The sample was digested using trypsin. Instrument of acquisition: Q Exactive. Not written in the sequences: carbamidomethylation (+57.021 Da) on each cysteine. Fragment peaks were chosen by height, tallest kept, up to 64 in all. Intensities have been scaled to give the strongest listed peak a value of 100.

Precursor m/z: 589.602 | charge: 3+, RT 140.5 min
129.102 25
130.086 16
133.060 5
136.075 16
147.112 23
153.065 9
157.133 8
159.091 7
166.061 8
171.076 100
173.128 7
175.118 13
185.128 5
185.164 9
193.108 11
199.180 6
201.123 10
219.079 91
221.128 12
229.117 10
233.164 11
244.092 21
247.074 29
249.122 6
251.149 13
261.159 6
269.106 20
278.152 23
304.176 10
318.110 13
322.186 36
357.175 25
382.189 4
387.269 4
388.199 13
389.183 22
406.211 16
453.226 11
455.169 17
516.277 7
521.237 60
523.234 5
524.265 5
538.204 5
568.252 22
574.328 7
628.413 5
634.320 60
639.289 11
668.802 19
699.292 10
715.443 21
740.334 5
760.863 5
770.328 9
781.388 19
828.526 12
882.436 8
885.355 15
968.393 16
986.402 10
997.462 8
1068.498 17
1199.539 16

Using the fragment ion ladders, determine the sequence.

Taking the precursor at m/z 589.602 with its charge of 3+, we get a neutral mass of 1765.784 Da.

From a start of water plus a proton (19.018), the y ions read from the C-terminal end:
y1 147.112: +128.094 = K
y2 278.152: +131.040 = M
y3 406.211: +128.059 = Q
y4 521.237: +115.026 = D
y5 634.320: +113.083 = L/I
y6 781.388: +147.068 = F
y7 882.436: +101.048 = T
y8 997.462: +115.026 = D
y9 1068.498: +71.036 = A
y10 1199.539: +131.041 = M
MH+ minus the last y ion: 567.25 = unidentified residues

b ladder, starting at 1.007 for a proton, read from the N-terminus:
b2 247.074: +246.067 = a mass that would fit D + M
b3 318.110: +71.036 = A
b5 568.252: +250.142 = a mass that would fit H + L/I
b6 699.292: +131.040 = M
b7 770.328: +71.036 = A
b8 885.355: +115.027 = D
b9 986.402: +101.047 = T

These steps get as far as [246.067 Da]A[250.142 Da]MADTFLDQMK, leaving the gaps open. Each L may be isoleucine.

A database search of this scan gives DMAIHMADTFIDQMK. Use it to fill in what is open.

246.067 Da is DM, whose residues add up to 246.067.
250.142 Da is IH, whose residues add up to 250.143.
The whole peptide comes to 1765.784 Da, against 1765.784 measured.

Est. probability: 0.99
Annotated peaks:
y1 147.112
y2 278.152
y3 406.211
y4 521.237
y5 634.320
y6 781.388
y7 882.436
y8 997.462
y9 1068.498
y10 1199.539
y11 2+ 668.802
y13 2+ 760.863
b2 247.074
b3 318.110
b5 568.252
b6 699.292
b7 770.328
b8 885.355
b9 986.402
y1-H2O 129.102
y1-NH3 130.086
y3-H2O 388.199
y3-NH3 389.183
y6-H2O 2+ 382.189
b9-H2O 968.393
a2 219.079
internal AI-CO 157.133
internal AI 185.128
internal ID-CO 201.123
internal TF-CO 221.128
internal ID 229.117
internal FI-CO 233.164
internal DQ 244.092
internal TF 249.122
internal IH 251.149
internal FI 261.159
internal HM 269.106
internal AIH 322.186
internal IDQ 357.175
internal MAIH 453.226
internal HMAD 455.169